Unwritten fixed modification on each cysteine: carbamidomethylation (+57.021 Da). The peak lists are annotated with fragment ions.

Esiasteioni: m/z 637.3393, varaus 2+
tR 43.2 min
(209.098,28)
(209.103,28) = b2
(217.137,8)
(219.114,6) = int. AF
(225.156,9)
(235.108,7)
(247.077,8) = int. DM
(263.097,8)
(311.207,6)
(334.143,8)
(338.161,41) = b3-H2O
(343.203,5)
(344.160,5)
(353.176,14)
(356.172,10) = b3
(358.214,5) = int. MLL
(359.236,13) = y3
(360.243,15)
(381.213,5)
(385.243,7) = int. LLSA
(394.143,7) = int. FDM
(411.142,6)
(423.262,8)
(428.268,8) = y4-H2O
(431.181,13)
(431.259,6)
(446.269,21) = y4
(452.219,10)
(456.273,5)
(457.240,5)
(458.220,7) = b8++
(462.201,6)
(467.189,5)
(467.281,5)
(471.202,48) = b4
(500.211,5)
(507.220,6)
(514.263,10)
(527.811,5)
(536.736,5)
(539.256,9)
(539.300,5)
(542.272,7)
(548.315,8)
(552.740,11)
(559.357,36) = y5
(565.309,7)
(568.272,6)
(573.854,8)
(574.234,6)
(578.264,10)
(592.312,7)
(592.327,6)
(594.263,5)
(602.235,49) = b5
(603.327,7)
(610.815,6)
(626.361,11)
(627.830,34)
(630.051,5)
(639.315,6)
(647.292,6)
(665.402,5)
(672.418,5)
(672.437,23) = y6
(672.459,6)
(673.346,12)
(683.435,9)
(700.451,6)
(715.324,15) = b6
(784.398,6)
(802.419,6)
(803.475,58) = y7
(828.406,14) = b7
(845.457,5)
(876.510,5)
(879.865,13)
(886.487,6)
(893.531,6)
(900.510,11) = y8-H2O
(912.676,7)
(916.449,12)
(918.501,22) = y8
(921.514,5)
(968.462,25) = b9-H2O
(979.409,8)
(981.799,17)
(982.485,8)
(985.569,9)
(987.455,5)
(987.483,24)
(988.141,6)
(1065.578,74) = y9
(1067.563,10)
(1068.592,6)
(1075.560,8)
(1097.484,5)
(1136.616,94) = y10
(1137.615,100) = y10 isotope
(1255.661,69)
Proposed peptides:
#1 HAFDMLLSALR, probability 0.99
Mods: none; Mass error: -0.7 ppm; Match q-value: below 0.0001; Source protein: TetR-family transcriptional regulator (CCNA_02424, A0A0H3C918); Location: 124-134; Taxon: Caulobacter vibrioides

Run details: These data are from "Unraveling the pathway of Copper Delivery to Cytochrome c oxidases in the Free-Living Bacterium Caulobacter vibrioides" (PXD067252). This one is from Caulobacter vibrioides NA1000. Recorded for this sample: strain: NA1000; material: whole cells. Digestion of the proteins employed trypsin. The instrument was timsTOF Pro.